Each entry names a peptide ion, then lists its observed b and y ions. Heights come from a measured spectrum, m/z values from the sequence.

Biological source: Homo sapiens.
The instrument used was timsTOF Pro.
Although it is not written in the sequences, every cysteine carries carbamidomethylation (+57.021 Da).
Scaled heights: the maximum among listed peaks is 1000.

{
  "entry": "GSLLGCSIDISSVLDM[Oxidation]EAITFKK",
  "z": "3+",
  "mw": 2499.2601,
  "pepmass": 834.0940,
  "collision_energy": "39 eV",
  "mz_array": [258.145,275.208,354.226,371.229,422.276,428.250,523.324,549.779,588.281,606.321,636.408,675.313,699.371,707.445,742.887,788.397,799.429,836.488,856.942,903.424,913.484,957.000,983.523,1016.508,1037.016,1065.526,1098.550,1122.068,1178.611,1211.634,1310.702,1397.734,1402.725,1484.766],
  "intensity_array": [479,670,361,356,289,423,1000,268,124,392,222,227,124,263,577,206,325,222,129,170,351,521,82,103,351,830,119,675,253,175,201,150,196,196],
  "annotation": ["b3","y2","y6^2+","b4","y3","b5","y4","y9^2+","b6","y10^2+","y5","b7","y12^2+","y6","y13^2+","b8","y14^2+","y7","y15^2+","b9","y16^2+","y17^2+","y8","b10","y18^2+","y19^2+","y9","y20^2+","y21^2+","y10","y11","y12","b14","y13"]
}

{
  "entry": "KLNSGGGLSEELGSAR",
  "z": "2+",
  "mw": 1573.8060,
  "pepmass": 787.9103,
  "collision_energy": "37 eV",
  "mz_array": [333.188,356.229,390.210,443.261,500.283,503.294,614.326,632.336,727.410,761.379,814.442,848.411,943.484,961.495,1018.516,1072.527,1075.538,1132.559,1185.611,1219.591,1333.634],
  "intensity_array": [453,1000,761,239,248,137,598,94,222,291,453,513,350,342,282,367,521,393,188,103,658],
  "annotation": ["y3","b3","y4","b4","b5","y5","b7","y6","b8","y7","b9","y8","b10","y9","y10","b11","y11","y12","b12","y13","y14"]
}

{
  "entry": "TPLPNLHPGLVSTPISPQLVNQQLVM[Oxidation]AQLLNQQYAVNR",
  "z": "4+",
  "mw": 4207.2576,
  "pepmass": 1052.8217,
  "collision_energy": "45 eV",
  "mz_array": [289.162,388.230,459.267,496.749,622.331,636.372,750.389,773.430,782.899,812.956,953.004,992.491],
  "intensity_array": [877,932,822,1000,548,808,301,630,685,589,712,918],
  "annotation": ["y2","y3","y4","y8^2+","y5","b6","y6","b7","y13^2+","b16^2+","y16^2+","y8"]
}

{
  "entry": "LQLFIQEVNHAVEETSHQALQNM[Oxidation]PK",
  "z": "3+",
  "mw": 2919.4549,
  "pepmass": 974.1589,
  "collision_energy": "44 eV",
  "mz_array": [242.150,355.234,502.302,505.244,585.290,615.386,633.302,743.445,746.387,814.391,817.424,849.909,872.488,876.452,918.439,945.482,975.460,988.497,1024.995,1052.526,1088.045,1089.516,1153.545,1208.616,1210.087,1265.638,1283.621,1339.156,1340.163,1528.706],
  "intensity_array": [838,752,581,257,600,524,371,400,524,343,581,1000,95,95,628,257,752,381,562,590,286,533,257,467,362,209,962,886,619,286],
  "annotation": ["b2","b3","b4","y4","y10^2+","b5","y5","b6","y6","y14^2+","y7","y15^2+","b7","b15^2+","y16^2+","y8","y17^2+","b17^2+","y18^2+","b18^2+","b19^2+","y19^2+","y20^2+","b21^2+","y21^2+","b22^2+","y22^2+","b23^2+","y23^2+","y13"]
}

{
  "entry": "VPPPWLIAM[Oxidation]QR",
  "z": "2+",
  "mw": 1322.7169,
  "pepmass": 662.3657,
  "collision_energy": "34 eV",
  "mz_array": [294.181,303.178,391.234,521.250,634.334,690.397,747.418,933.497,1030.550,1127.603],
  "intensity_array": [658,356,438,808,1000,178,835,343,603,534],
  "annotation": ["b3","y2","b4","y4","y5","b6","y6","y7","y8","y9"]
}

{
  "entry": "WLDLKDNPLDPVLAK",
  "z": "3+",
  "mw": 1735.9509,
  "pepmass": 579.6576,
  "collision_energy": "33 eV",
  "mz_array": [218.150,264.181,300.171,331.234,386.205,415.198,426.763,430.302,491.753,527.355,528.282,548.295,605.346,605.809,642.382,654.335,656.377,661.888,719.401,755.466,771.404,775.943,852.519,885.446,966.562,982.499,1081.589,1209.684,1210.610],
  "intensity_array": [99,194,155,499,99,223,130,98,42,1000,67,74,228,162,386,79,73,167,105,182,71,105,180,126,66,61,121,76,81],
  "annotation": ["y2","y5^2+","b2","y3","b6^2+","b3","y8^2+","y4","b8^2+","y5","b4","b9^2+","y11^2+","b10^2+","y6","b11^2+","b5","y12^2+","y13^2+","y7","b6","y14^2+","y8","b7","y9","b8","y10","y11","b10"]
}

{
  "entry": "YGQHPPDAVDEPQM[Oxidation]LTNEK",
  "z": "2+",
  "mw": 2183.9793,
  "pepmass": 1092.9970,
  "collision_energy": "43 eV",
  "mz_array": [390.198,486.210,491.246,583.262,604.330,866.379,965.448,976.477,1080.474,1209.517,1220.546,1602.732],
  "intensity_array": [859,783,1000,522,239,435,641,261,250,228,370,337],
  "annotation": ["y3","b4","y4","b5","y5","b8","b9","y8","b10","b11","y10","y14"]
}

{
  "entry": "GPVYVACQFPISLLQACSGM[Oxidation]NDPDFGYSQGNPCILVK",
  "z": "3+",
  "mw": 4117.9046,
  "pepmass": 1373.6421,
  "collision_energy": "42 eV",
  "mz_array": [246.181,359.265,417.213,472.349,516.282,587.319,729.433,747.349,843.476,847.914,875.408,900.497,905.427,1022.476,1028.556,1107.993,1115.588,1188.009,1223.527,1232.613,1278.651,1287.557,1335.673,1344.099,1432.729,1444.157,1482.741,1549.225,1673.872],
  "intensity_array": [459,775,337,398,286,102,602,122,112,296,490,449,857,704,112,1000,755,653,990,428,633,418,214,306,612,469,112,806,112],
  "annotation": ["y2","y3","b4","y4","b5","b6","y6","b7","y7","y15^2+","b8","y8","y16^2+","b9","y9","y20^2+","y10","y21^2+","y22^2+","b11","y11","y23^2+","y12","y24^2+","b13","y26^2+","y13","y28^2+","b15"]
}

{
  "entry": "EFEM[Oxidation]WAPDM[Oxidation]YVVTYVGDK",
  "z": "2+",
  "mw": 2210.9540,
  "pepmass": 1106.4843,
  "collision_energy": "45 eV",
  "mz_array": [277.118,319.161,406.161,418.230,553.196,581.293,682.341,739.276,781.409,810.313,880.477,1022.392,1043.541,1169.428,1190.576,1305.603,1402.656,1431.560,1473.693,1530.628,1659.772],
  "intensity_array": [308,616,570,727,773,715,523,686,628,1000,349,273,267,70,58,221,453,122,221,250,128],
  "annotation": ["b2","y3","b3","y4","b4","y5","y6","b5","y7","b6","y8","b8","y9","b9","y10","y11","y12","b11","y13","b12","y14"]
}